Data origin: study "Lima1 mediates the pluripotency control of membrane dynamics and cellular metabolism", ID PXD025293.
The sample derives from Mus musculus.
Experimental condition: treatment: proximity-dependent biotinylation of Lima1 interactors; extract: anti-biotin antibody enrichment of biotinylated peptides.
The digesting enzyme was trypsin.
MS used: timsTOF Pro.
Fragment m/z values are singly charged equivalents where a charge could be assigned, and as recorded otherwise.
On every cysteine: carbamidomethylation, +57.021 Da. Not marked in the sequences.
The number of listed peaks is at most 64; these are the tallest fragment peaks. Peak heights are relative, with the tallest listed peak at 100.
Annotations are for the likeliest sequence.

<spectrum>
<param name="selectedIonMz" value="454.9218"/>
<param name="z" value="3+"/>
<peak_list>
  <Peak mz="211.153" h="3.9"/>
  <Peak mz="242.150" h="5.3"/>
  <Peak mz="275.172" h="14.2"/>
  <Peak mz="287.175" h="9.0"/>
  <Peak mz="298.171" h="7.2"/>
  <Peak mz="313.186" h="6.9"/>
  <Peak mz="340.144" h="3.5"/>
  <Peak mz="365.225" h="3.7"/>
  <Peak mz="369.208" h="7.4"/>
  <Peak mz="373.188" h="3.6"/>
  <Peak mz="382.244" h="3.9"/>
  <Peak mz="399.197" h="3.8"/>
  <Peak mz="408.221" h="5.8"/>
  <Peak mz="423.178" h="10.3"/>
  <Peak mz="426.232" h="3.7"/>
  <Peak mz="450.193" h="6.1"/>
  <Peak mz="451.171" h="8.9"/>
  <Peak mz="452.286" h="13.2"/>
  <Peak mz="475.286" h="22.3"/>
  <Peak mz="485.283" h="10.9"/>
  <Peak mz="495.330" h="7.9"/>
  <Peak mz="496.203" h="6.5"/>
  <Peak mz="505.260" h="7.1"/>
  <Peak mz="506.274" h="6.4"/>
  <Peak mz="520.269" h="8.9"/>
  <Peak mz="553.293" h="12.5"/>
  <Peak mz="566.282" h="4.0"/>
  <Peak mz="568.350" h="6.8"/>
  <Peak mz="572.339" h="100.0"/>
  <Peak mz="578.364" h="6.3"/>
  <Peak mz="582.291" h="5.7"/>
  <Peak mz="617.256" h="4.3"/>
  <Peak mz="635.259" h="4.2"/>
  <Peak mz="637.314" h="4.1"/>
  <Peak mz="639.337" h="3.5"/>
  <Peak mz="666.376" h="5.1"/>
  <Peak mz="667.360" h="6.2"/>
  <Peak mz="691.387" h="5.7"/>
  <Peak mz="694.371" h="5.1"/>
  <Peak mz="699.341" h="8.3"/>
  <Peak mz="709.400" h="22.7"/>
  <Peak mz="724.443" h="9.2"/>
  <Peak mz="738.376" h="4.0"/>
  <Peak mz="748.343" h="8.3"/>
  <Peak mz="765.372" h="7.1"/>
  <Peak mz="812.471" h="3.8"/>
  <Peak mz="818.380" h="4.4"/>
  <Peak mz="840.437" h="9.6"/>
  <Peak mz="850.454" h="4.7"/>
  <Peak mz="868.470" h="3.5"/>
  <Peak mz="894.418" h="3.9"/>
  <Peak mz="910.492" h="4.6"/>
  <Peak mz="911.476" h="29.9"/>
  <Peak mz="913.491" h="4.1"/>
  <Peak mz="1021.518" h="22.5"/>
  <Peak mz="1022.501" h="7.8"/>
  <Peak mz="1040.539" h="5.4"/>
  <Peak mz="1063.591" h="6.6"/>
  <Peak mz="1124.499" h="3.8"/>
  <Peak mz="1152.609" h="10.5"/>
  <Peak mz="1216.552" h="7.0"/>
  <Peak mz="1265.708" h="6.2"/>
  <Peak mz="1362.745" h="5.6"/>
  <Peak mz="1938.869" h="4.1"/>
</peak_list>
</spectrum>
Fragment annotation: 275.17 y3 +AGK, 475.29 y5 +SL, 572.34 y6 +P, 709.40 y7 +H, 840.44 y8 +M, 911.48 y9 +A, 520.27 y10++ +Q, 1152.61 y11 +I, 1265.71 y12 +L, 452.29 b4, 691.39 y7-H2O, 1021.52 y10-H2O, 1022.50 y10-NH3, 1362.75 p, 242.15 int(IQ), 313.19 int(IQA), 340.14 int(AMH), 426.23 int(PSLAG)
Proposed sequence: PLIQAMHPSLAGK [0.99]
Formula: C61H103N17O16S; Precursor error: -3.9 ppm; Cleavages seen: 9 of 12; Neutral mass: 1361.744 Da; Peptide ends: one end was not made by the enzyme; Residues whose order the peaks leave open: S9-L10, A11-K13